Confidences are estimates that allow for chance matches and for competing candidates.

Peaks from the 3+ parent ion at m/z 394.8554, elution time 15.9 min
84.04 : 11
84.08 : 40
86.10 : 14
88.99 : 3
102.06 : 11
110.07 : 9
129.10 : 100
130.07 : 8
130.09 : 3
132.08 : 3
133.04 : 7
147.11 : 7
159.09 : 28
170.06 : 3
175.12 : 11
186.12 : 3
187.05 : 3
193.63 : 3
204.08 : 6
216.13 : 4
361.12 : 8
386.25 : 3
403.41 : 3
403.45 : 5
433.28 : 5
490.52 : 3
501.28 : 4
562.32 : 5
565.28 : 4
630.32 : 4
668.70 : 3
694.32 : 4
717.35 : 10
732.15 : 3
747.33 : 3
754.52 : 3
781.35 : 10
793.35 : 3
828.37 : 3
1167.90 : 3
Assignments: imm. E-H2O at 84.04; imm. K-NH3 at 84.08; imm. E at 102.06; imm. W at 159.09; y1+ at 175.12; b2+ at 216.13; y3-CH4SO+ at 386.25; y4-CH4SO+ at 501.28; y4+ at 565.28; y5-CH4SO+ at 630.32; y5+ at 694.32; y6-CH4SO+ at 717.35; y6+ at 781.35
Peptide: SKWSEDM[Oxidation]KR (fairly high, 85%) or C[Carbamidomethyl]AELM[Oxidation]ETGKK (very low, 10%)
Elemental formula: C49H79N15O17S
Intensity explained: 39%
Bonds covered: 5 of 8
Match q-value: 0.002
Protein match: Putative heat shock protein (G4V8X9)
Position in protein: 82-90
Observed mass: 1181.544 Da
Residues whose order the peaks leave open: S1-K2, D6-K8

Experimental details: Biological source: Schistosoma mansoni. Sample details: material: esophageal fragment; time: adult, 45 days after mouse infection. Proteins were digested with trypsin.